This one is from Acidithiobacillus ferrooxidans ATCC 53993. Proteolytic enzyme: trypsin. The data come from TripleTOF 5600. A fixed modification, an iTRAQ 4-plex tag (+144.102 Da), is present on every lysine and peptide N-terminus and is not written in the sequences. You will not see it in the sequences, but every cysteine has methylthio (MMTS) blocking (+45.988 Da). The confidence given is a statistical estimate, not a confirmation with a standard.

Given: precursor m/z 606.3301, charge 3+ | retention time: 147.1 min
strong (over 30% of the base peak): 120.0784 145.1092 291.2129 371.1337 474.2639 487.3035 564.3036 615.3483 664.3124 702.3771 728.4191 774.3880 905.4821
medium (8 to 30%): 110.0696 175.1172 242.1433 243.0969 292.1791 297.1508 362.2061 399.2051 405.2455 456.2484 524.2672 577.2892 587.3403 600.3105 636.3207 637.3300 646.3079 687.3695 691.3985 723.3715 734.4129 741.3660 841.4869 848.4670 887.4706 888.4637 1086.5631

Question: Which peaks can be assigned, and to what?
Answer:
y1 175.12
y4 564.30
y6 734.41
y7 848.47
y8 905.48
b3 474.26
b4 587.34
b5 702.38
y8-H2O 887.47
y8-NH3 888.46
b3-H2O 456.25
F immonium 120.08
tag ion 145.11

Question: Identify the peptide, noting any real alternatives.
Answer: ITDLDPIGNGLLFER (99%)